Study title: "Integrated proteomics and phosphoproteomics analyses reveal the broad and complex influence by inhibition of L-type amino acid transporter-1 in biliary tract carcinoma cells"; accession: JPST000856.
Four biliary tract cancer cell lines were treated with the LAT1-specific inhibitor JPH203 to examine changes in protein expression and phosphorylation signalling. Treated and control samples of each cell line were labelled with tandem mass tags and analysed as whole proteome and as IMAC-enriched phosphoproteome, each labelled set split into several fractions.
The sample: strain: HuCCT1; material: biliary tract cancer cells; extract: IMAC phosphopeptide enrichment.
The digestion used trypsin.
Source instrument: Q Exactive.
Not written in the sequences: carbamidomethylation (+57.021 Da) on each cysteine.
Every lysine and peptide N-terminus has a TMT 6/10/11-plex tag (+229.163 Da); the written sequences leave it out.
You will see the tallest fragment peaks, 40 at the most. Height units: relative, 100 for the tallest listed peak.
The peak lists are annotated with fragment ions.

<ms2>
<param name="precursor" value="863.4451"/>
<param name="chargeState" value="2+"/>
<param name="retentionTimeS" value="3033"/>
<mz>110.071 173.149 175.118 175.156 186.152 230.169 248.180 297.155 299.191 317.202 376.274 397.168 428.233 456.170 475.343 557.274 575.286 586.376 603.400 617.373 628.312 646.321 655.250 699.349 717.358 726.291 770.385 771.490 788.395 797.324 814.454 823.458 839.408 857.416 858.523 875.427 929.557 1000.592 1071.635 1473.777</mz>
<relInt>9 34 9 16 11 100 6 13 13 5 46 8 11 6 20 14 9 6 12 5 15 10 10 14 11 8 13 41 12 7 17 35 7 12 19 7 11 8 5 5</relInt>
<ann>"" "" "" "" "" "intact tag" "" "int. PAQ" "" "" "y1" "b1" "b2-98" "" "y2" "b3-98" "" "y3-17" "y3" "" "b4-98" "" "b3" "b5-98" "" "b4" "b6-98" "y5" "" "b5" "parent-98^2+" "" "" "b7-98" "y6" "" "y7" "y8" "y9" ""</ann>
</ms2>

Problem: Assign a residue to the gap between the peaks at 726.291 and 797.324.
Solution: A difference of 71.033 is observed; it matches alanine (A), residue mass 71.037.

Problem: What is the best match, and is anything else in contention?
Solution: S(ph)EEAAASPAQVK
How sure: confident

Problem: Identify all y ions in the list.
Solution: y1, y2, y3, y5, y6, y7, y8 and y9.

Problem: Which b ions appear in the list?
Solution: b1, b3, b4 and b5.

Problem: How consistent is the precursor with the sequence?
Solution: The expected m/z is 863.4449, making the error +0.3 ppm.

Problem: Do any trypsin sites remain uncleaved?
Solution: There are none.